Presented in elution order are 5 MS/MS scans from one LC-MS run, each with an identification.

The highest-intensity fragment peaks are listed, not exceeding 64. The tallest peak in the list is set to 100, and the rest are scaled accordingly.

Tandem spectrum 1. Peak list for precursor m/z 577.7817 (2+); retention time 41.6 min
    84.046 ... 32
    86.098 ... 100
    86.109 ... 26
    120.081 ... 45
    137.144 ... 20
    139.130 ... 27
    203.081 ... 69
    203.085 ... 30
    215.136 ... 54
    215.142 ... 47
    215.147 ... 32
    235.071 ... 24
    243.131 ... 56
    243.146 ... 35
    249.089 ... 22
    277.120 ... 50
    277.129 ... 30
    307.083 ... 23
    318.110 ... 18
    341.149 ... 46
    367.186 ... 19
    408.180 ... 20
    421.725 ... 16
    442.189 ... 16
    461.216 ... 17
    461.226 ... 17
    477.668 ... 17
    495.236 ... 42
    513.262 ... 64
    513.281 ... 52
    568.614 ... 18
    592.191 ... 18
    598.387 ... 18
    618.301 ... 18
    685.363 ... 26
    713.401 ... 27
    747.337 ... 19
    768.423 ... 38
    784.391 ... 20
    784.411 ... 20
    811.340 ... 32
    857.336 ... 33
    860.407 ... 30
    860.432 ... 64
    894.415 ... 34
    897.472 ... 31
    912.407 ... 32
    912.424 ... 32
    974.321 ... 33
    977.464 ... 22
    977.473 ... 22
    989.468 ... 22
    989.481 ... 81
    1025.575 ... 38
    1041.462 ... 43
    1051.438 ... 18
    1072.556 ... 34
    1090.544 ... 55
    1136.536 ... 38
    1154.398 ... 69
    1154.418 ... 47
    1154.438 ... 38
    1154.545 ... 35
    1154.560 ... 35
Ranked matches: {"IENRISM[Oxidation]EF": "near certain"}
Calculated monoisotopic mass: 1153.5438 Da
Precursor mass error: +4.4 ppm
Bonds covered: 6 of 8
Source protein: Transcription initiation factor TFIID subunit 2 (TAF2, Q6P1X5)
Position in protein: 460-468
Assignments:
    84.046 ... 32 "?"
    86.098 ... 100 "L/I immonium"
    86.109 ... 26 "?"
    120.081 ... 45 "F immonium"
    137.144 ... 20 "?"
    139.130 ... 27 "?"
    203.081 ... 69 "?"
    203.085 ... 30 "?"
    215.136 ... 54 "?"
    215.142 ... 47 "a2"
    215.147 ... 32 "?"
    235.071 ... 24 "?"
    243.131 ... 56 "b2"
    243.146 ... 35 "?"
    249.089 ... 22 "?"
    277.120 ... 50 "y2-H2O"
    277.129 ... 30 "?"
    307.083 ... 23 "?"
    318.110 ... 18 "?"
    341.149 ... 46 "?"
    367.186 ... 19 "?"
    408.180 ... 20 "?"
    421.725 ... 16 "?"
    442.189 ... 16 "?"
    461.216 ... 17 "?"
    461.226 ... 17 "?"
    477.668 ... 17 "?"
    495.236 ... 42 "b8++"
    513.262 ... 64 "?"
    513.281 ... 52 "b4"
    568.614 ... 18 "?"
    592.191 ... 18 "?"
    598.387 ... 18 "?"
    618.301 ... 18 "?"
    685.363 ... 26 "?"
    713.401 ... 27 "b6"
    747.337 ... 19 "?"
    768.423 ... 38 "?"
    784.391 ... 20 "?"
    784.411 ... 20 "?"
    811.340 ... 32 "?"
    857.336 ... 33 "?"
    860.407 ... 30 "?"
    860.432 ... 64 "b7"
    894.415 ... 34 "y7-H2O"
    897.472 ... 31 "?"
    912.407 ... 32 "?"
    912.424 ... 32 "y7"
    974.321 ... 33 "?"
    977.464 ... 22 "y8-CH4SO"
    977.473 ... 22 "?"
    989.468 ... 22 "b8"
    989.481 ... 81 "?"
    1025.575 ... 38 "?"
    1041.462 ... 43 "y8"
    1051.438 ... 18 "?"
    1072.556 ... 34 "?"
    1090.544 ... 55 "?"
    1136.536 ... 38 "?"
    1154.398 ... 69 "?"
    1154.418 ... 47 "?"
    1154.438 ... 38 "?"
    1154.545 ... 35 "prec"
    1154.560 ... 35 "?"

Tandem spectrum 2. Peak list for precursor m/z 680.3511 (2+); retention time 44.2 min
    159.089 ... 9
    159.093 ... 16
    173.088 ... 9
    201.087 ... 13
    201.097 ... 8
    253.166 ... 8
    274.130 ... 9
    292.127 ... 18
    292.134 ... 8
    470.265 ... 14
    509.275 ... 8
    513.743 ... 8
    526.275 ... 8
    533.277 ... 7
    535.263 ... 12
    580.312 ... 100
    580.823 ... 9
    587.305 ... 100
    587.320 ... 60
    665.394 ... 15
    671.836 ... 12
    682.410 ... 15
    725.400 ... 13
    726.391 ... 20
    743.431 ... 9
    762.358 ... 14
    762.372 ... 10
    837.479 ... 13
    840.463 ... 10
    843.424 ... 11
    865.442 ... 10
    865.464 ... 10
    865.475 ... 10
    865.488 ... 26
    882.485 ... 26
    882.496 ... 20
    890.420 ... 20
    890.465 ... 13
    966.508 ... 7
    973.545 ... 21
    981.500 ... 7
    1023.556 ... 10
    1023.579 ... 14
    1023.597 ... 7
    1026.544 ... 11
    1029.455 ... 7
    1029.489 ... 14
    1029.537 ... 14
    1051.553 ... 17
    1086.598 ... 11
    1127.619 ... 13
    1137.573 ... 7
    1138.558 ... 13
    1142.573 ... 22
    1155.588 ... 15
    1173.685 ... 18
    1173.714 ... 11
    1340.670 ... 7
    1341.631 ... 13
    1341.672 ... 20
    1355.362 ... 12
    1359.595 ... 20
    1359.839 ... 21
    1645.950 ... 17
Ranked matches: {"AEIRQQRWSW": "near certain"}
Calculated monoisotopic mass: 1358.6844 Da
Precursor mass error: +2.4 ppm
Bonds covered: 7 of 9
Source protein: MAP7 domain-containing protein 1 (MAP7D1, Q3KQU3)
Position in protein: 224-233
Assignments:
    159.089 ... 9 "?"
    159.093 ... 16 "W immonium"
    173.088 ... 9 "a2"
    201.087 ... 13 "b2"
    201.097 ... 8 "?"
    253.166 ... 8 "?"
    274.130 ... 9 "?"
    292.127 ... 18 "y2"
    292.134 ... 8 "?"
    470.265 ... 14 "b4"
    509.275 ... 8 "?"
    513.743 ... 8 "?"
    526.275 ... 8 "b8-NH3++"
    533.277 ... 7 "?"
    535.263 ... 12 "?"
    580.312 ... 100 "y8++"
    580.823 ... 9 "?"
    587.305 ... 100 "?"
    587.320 ... 60 "?"
    665.394 ... 15 "?"
    671.836 ... 12 "prec-NH3++"
    682.410 ... 15 "?"
    725.400 ... 13 "?"
    726.391 ... 20 "b6"
    743.431 ... 9 "?"
    762.358 ... 14 "?"
    762.372 ... 10 "y5"
    837.479 ... 13 "?"
    840.463 ... 10 "?"
    843.424 ... 11 "?"
    865.442 ... 10 "?"
    865.464 ... 10 "b7-NH3"
    865.475 ... 10 "?"
    865.488 ... 26 "?"
    882.485 ... 26 "b7"
    882.496 ... 20 "?"
    890.420 ... 20 "y6"
    890.465 ... 13 "?"
    966.508 ... 7 "?"
    973.545 ... 21 "?"
    981.500 ... 7 "?"
    1023.556 ... 10 "?"
    1023.579 ... 14 "?"
    1023.597 ... 7 "?"
    1026.544 ... 11 "?"
    1029.455 ... 7 "?"
    1029.489 ... 14 "y7-NH3"
    1029.537 ... 14 "?"
    1051.553 ... 17 "b8-NH3"
    1086.598 ... 11 "?"
    1127.619 ... 13 "?"
    1137.573 ... 7 "b9-H2O"
    1138.558 ... 13 "b9-NH3"
    1142.573 ... 22 "y8-NH3"
    1155.588 ... 15 "b9"
    1173.685 ... 18 "?"
    1173.714 ... 11 "?"
    1340.670 ... 7 "?"
    1341.631 ... 13 "?"
    1341.672 ... 20 "?"
    1355.362 ... 12 "?"
    1359.595 ... 20 "?"
    1359.839 ... 21 "?"
    1645.950 ... 17 "?"

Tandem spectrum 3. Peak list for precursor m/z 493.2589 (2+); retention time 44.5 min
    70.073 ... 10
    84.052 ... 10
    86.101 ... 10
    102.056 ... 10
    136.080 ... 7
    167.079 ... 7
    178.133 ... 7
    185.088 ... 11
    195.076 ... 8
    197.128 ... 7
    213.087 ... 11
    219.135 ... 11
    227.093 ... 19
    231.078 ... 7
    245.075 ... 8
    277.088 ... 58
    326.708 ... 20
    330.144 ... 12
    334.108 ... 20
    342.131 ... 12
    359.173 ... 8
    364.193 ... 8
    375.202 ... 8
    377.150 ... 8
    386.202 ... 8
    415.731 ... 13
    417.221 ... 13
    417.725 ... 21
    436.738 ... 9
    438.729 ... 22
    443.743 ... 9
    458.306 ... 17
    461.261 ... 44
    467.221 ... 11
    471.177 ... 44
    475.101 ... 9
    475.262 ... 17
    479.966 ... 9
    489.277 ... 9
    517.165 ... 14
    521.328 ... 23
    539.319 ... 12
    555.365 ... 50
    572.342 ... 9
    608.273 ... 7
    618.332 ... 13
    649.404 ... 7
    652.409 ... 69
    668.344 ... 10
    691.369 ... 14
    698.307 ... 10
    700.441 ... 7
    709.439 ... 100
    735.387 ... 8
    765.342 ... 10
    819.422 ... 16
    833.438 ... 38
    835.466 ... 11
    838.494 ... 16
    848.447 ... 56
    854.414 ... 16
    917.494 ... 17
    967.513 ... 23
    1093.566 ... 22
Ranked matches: {"M[Oxidation]EGPPGLRL": "near certain"}
Calculated monoisotopic mass: 984.5063 Da
Precursor mass error: -3.0 ppm
Bonds covered: 7 of 8
Source protein: GDH/6PGL endoplasmic bifunctional protein (H6PD, O95479)
Position in protein: 430-438
Assignments:
    70.073 ... 10 "?"
    84.052 ... 10 "?"
    86.101 ... 10 "?"
    102.056 ... 10 "E immonium"
    136.080 ... 7 "?"
    167.079 ... 7 "?"
    178.133 ... 7 "?"
    185.088 ... 11 "?"
    195.076 ... 8 "?"
    197.128 ... 7 "?"
    213.087 ... 11 "b2-CH4SO"
    219.135 ... 11 "?"
    227.093 ... 19 "?"
    231.078 ... 7 "?"
    245.075 ... 8 "?"
    277.088 ... 58 "b2"
    326.708 ... 20 "y6++"
    330.144 ... 12 "?"
    334.108 ... 20 "b3"
    342.131 ... 12 "?"
    359.173 ... 8 "?"
    364.193 ... 8 "?"
    375.202 ... 8 "?"
    377.150 ... 8 "?"
    386.202 ... 8 "?"
    415.731 ... 13 "?"
    417.221 ... 13 "?"
    417.725 ... 21 "?"
    436.738 ... 9 "?"
    438.729 ... 22 "?"
    443.743 ... 9 "?"
    458.306 ... 17 "y4"
    461.261 ... 44 "prec-CH4SO++"
    467.221 ... 11 "?"
    471.177 ... 44 "?"
    475.101 ... 9 "?"
    475.262 ... 17 "?"
    479.966 ... 9 "?"
    489.277 ... 9 "?"
    517.165 ... 14 "?"
    521.328 ... 23 "?"
    539.319 ... 12 "?"
    555.365 ... 50 "y5"
    572.342 ... 9 "?"
    608.273 ... 7 "?"
    618.332 ... 13 "?"
    649.404 ... 7 "?"
    652.409 ... 69 "y6"
    668.344 ... 10 "?"
    691.369 ... 14 "?"
    698.307 ... 10 "b7"
    700.441 ... 7 "?"
    709.439 ... 100 "y7"
    735.387 ... 8 "?"
    765.342 ... 10 "?"
    819.422 ... 16 "?"
    833.438 ... 38 "?"
    835.466 ... 11 "?"
    838.494 ... 16 "y8"
    848.447 ... 56 "?"
    854.414 ... 16 "b8"
    917.494 ... 17 "?"
    967.513 ... 23 "?"
    1093.566 ... 22 "?"

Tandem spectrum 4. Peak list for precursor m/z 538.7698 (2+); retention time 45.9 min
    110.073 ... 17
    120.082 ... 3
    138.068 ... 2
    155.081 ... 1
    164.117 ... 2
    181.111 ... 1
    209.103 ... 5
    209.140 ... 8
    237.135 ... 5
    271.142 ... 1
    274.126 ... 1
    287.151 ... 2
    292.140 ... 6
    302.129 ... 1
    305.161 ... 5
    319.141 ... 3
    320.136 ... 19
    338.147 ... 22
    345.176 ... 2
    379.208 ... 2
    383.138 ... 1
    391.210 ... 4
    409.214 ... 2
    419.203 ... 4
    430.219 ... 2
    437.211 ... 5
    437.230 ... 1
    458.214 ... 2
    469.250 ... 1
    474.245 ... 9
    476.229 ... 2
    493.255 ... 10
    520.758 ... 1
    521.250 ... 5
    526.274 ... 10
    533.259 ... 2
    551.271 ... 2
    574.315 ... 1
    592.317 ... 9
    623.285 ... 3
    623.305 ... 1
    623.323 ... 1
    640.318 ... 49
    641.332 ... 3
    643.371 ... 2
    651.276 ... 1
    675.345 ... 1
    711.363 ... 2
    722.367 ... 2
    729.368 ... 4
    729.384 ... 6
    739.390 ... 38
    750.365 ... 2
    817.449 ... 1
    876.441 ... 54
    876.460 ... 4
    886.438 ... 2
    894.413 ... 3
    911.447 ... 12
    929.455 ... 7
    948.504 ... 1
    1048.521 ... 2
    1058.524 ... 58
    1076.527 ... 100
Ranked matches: {"EAHVNGFRF": "near certain"}
Calculated monoisotopic mass: 1075.5199 Da
Precursor mass error: +4.8 ppm
Bonds covered: 7 of 8
Source protein: FACT complex subunit SPT16 (SUPT16H, Q9Y5B9)
Position in protein: 681-689
Assignments:
    110.073 ... 17 "H immonium"
    120.082 ... 3 "F immonium"
    138.068 ... 2 "?"
    155.081 ... 1 "?"
    164.117 ... 2 "?"
    181.111 ... 1 "?"
    209.103 ... 5 "int AH"
    209.140 ... 8 "int HV-CO"
    237.135 ... 5 "int HV"
    271.142 ... 1 "?"
    274.126 ... 1 "?"
    287.151 ... 2 "?"
    292.140 ... 6 "?"
    302.129 ... 1 "?"
    305.161 ... 5 "y2-NH3"
    319.141 ... 3 "int NGF"
    320.136 ... 19 "b3-H2O"
    338.147 ... 22 "b3"
    345.176 ... 2 "?"
    379.208 ... 2 "?"
    383.138 ... 1 "?"
    391.210 ... 4 "?"
    409.214 ... 2 "?"
    419.203 ... 4 "b4-H2O"
    430.219 ... 2 "y7-NH3++"
    437.211 ... 5 "b4"
    437.230 ... 1 "?"
    458.214 ... 2 "?"
    469.250 ... 1 "y3"
    474.245 ... 9 "y8++"
    476.229 ... 2 "?"
    493.255 ... 10 "?"
    520.758 ... 1 "?"
    521.250 ... 5 "?"
    526.274 ... 10 "y4"
    533.259 ... 2 "?"
    551.271 ... 2 "?"
    574.315 ... 1 "?"
    592.317 ... 9 "?"
    623.285 ... 3 "y5-NH3"
    623.305 ... 1 "?"
    623.323 ... 1 "?"
    640.318 ... 49 "y5"
    641.332 ... 3 "?"
    643.371 ... 2 "?"
    651.276 ... 1 "?"
    675.345 ... 1 "?"
    711.363 ... 2 "?"
    722.367 ... 2 "y6-NH3"
    729.368 ... 4 "?"
    729.384 ... 6 "?"
    739.390 ... 38 "y6"
    750.365 ... 2 "?"
    817.449 ... 1 "?"
    876.441 ... 54 "y7"
    876.460 ... 4 "?"
    886.438 ... 2 "?"
    894.413 ... 3 "b8-NH3"
    911.447 ... 12 "b8"
    929.455 ... 7 "?"
    948.504 ... 1 "?"
    1048.521 ... 2 "?"
    1058.524 ... 58 "?"
    1076.527 ... 100 "prec"

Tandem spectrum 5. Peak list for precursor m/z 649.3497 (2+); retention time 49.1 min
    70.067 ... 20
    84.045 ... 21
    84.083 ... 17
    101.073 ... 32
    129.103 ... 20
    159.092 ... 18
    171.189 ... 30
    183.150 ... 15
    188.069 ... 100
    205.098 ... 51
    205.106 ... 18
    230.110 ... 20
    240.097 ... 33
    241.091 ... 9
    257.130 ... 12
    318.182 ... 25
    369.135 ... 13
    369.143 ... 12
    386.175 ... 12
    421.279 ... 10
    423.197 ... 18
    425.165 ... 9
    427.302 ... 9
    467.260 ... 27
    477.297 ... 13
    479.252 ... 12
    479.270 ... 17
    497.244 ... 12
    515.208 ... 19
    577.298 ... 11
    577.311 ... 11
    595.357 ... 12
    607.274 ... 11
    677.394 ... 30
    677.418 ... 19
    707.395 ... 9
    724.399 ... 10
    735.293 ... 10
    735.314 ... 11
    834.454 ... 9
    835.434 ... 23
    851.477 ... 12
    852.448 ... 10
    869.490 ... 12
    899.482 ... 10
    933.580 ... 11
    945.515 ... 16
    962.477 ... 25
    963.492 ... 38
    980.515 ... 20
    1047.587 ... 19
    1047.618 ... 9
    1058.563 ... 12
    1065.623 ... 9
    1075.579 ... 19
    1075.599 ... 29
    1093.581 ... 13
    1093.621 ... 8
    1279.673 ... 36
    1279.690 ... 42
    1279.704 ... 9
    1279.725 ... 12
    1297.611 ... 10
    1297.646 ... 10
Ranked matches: {"QEQKPLQQLW": "very likely"}
Calculated monoisotopic mass: 1296.6826 Da
Precursor mass error: +1.7 ppm
Bonds covered: 4 of 9
Source protein: RING finger protein 215 (RNF215, Q9Y6U7)
Position in protein: 246-255
Assignments:
    70.067 ... 20 "P immonium"
    84.045 ... 21 "E-H2O immonium"
    84.083 ... 17 "?"
    101.073 ... 32 "?"
    129.103 ... 20 "?"
    159.092 ... 18 "W immonium"
    171.189 ... 30 "?"
    183.150 ... 15 "?"
    188.069 ... 100 "?"
    205.098 ... 51 "y1"
    205.106 ... 18 "?"
    230.110 ... 20 "a2"
    240.097 ... 33 "b2-H2O"
    241.091 ... 9 "?"
    257.130 ... 12 "?"
    318.182 ... 25 "y2"
    369.135 ... 13 "?"
    369.143 ... 12 "b3-NH3"
    386.175 ... 12 "?"
    421.279 ... 10 "?"
    423.197 ... 18 "?"
    425.165 ... 9 "?"
    427.302 ... 9 "?"
    467.260 ... 27 "int PLQQ"
    477.297 ... 13 "?"
    479.252 ... 12 "?"
    479.270 ... 17 "?"
    497.244 ... 12 "b4-NH3"
    515.208 ... 19 "?"
    577.298 ... 11 "?"
    577.311 ... 11 "?"
    595.357 ... 12 "?"
    607.274 ... 11 "?"
    677.394 ... 30 "?"
    677.418 ... 19 "?"
    707.395 ... 9 "?"
    724.399 ... 10 "b6"
    735.293 ... 10 "?"
    735.314 ... 11 "?"
    834.454 ... 9 "b7-H2O"
    835.434 ... 23 "b7-NH3"
    851.477 ... 12 "?"
    852.448 ... 10 "b7"
    869.490 ... 12 "?"
    899.482 ... 10 "?"
    933.580 ... 11 "?"
    945.515 ... 16 "?"
    962.477 ... 25 "?"
    963.492 ... 38 "b8-NH3"
    980.515 ... 20 "b8"
    1047.587 ... 19 "?"
    1047.618 ... 9 "?"
    1058.563 ... 12 "?"
    1065.623 ... 9 "?"
    1075.579 ... 19 "?"
    1075.599 ... 29 "b9-H2O"
    1093.581 ... 13 "b9"
    1093.621 ... 8 "?"
    1279.673 ... 36 "?"
    1279.690 ... 42 "?"
    1279.704 ... 9 "?"
    1279.725 ... 12 "?"
    1297.611 ... 10 "?"
    1297.646 ... 10 "?"

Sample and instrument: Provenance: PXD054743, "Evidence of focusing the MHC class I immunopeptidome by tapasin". The material is from Homo sapiens. The study asks whether the peptide-editing chaperone tapasin focuses the MHC class I peptide repertoire toward high-affinity ligands. MHC class I peptides were eluted from 721.220 cells engineered to express tapasin and one of three closely related allomorphs: HLA-B*44:02 (tapasin dependent), HLA-B*44:05 (tapasin independent) or HLA-B*44:05 W147A (tapasin dependent). The peptides of each line were fractionated into pools and analysed by mass spectrometry. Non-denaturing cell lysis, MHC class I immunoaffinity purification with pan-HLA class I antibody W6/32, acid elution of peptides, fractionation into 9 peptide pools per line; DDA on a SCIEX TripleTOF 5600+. Sample conditions: strain: LCL 721.220; material: B-lymphoblast cell line; genotype: HLA-B*44:05 W147A mutant with tapasin; extract: MHC class I immunoaffinity purified peptides, acid eluted; fraction: 1. No enzymatic digestion preceded the measurement of these peptides. Measurements were performed with TripleTOF 5600 as the instrument.